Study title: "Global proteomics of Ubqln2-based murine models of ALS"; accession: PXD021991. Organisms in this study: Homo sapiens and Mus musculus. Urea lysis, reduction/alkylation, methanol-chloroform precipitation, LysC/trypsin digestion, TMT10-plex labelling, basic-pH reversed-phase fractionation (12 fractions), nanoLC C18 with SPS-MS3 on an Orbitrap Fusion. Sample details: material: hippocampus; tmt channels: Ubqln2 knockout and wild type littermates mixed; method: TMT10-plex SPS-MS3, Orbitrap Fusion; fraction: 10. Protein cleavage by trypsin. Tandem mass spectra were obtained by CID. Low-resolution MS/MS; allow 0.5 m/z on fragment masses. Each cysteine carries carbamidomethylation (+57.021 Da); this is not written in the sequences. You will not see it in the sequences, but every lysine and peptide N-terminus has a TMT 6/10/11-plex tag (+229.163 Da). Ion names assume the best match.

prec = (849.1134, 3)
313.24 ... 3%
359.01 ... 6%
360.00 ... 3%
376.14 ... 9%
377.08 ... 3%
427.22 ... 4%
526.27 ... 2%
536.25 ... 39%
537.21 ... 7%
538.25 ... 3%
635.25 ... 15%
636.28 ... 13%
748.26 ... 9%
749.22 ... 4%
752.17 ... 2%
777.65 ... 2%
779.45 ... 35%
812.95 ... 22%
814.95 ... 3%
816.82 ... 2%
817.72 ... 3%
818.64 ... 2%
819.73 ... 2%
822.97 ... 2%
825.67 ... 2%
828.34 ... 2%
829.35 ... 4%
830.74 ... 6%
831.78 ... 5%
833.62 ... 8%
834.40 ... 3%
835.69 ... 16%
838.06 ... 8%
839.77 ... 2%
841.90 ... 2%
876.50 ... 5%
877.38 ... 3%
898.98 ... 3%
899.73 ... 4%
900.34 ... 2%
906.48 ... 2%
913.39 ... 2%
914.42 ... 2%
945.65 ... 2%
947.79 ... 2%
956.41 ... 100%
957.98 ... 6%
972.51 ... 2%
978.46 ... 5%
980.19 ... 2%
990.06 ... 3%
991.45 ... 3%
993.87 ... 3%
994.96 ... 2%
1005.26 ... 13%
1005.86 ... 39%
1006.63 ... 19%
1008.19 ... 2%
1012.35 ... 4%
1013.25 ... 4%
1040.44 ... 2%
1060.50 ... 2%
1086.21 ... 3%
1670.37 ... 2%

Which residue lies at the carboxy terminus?
K = lysine.

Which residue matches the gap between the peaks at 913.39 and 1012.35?
Peak-to-peak difference 98.96; matches valine (V), residue mass 99.07.

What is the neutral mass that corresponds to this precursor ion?
With 1.00728 as the proton mass, (m/z − 1.00728) × 3 = 2544.318 Da.

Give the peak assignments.
376.14	y1
536.25	y2
635.25	y3
748.26	y4
876.50	y5
1060.50	y7
816.82	y12^2
359.01	b1
913.39	b7
1012.35	b8
835.69	b14^2
956.41	b16^2
1005.86	b17^2
377.08	y1 iso1
537.21	y2 iso1
749.22	y4 iso1
877.38	y5 iso1

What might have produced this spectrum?
EPSSGPEVSEEQALQLVCK, probability 99%

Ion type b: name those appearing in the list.
b1, b7, b8, b14, b16 and b17.

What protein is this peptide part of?
Ubiquitin conjugation factor E4 B (UBE4B, O95155, Homo sapiens), residues 146 to 164 (other genes whose proteins hold it: 3).

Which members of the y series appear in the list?
y1, y2, y3, y4, y5, y7 and y12.

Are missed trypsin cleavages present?
None were missed.